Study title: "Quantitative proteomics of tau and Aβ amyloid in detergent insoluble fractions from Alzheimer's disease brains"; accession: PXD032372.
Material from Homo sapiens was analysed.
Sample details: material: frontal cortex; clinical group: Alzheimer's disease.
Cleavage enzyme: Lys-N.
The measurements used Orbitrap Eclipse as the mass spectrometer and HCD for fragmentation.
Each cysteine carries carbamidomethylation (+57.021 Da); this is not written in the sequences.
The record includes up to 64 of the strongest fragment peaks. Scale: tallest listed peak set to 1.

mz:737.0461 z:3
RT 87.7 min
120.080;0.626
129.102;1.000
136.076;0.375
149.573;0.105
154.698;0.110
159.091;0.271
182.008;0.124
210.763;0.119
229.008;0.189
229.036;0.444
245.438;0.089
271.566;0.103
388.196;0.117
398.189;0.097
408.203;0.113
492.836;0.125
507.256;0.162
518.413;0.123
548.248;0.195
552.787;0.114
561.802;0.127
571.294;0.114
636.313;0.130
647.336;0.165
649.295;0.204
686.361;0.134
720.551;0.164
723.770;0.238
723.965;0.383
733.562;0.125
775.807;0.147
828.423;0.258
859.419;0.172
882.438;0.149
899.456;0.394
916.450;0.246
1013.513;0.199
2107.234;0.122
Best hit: KDEWGLVAPISPGPLTPM[Oxidation]RE 90%
Modifications: oxidation on M18; Elemental formula: C99H157N25O30S; Theoretical neutral mass: 2208.1249 Da; Share of listed intensity explained: 30%; Cleavages seen: 7 of 19; Protein match: Microtubule-associated protein 2 (MAP2, P11137); Species: Homo sapiens; Order taken from the database: K1-V7, P9-S11, P14-L15, P17-E20
Assignments:
m/z 159.091: imm(W)
m/z 507.256: y9++
m/z 548.248: y4
m/z 647.336: b12++
m/z 649.295: y5
m/z 828.423: b7
m/z 859.419: y7
m/z 882.438: b8-NH3
m/z 899.456: b8
m/z 916.450: y8
m/z 1013.513: y9